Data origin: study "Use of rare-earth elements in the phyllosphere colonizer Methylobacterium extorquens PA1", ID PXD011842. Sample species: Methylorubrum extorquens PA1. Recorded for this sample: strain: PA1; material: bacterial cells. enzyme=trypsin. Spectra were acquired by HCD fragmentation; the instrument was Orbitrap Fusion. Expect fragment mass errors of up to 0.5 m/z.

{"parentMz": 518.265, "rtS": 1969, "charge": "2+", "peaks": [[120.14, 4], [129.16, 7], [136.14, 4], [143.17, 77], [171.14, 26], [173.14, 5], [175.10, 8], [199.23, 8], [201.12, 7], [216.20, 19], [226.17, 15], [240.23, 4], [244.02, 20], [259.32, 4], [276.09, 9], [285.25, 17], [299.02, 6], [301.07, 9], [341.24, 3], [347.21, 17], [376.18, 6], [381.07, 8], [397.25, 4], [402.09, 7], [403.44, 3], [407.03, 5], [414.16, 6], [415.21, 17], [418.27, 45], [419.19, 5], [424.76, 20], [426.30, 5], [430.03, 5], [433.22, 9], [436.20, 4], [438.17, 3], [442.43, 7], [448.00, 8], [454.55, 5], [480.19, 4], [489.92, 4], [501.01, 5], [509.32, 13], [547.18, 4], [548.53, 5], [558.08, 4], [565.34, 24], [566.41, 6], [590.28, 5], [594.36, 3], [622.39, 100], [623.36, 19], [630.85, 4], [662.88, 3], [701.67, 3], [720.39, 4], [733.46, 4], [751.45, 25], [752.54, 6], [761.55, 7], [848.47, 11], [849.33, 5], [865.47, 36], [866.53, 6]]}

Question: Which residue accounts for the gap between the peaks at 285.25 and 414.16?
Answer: The peaks are 128.91 apart, matching glutamate (E) with residue mass 129.04.

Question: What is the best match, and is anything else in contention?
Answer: GINEGFAATR
Match probability: 0.99

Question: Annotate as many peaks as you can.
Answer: 120.14 (immonium F); 143.17 (a2); 171.14 (b2); 175.10 (y1); 276.09 (y2); 285.25 (b3); 347.21 (y3); 376.18 (y7(2+)); 397.25 (b4-NH3); 414.16 (b4); 418.27 (y4); 419.19 (y4 13C); 433.22 (y8(2+)); 509.32 (p-H2O(2+)); 565.34 (y5); 566.41 (y5 13C); 590.28 (a6); 622.39 (y6); 623.36 (y6 13C); 733.46 (y7-H2O); 751.45 (y7); 752.54 (y7 13C); 848.47 (y8-NH3); 849.33 (y8-NH3 13C); 865.47 (y8); 866.53 (y8 13C)

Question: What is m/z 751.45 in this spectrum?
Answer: The peak at m/z 751.45 is the ion y7, which here means the last 7 residues (EGFAATR), charge 1+.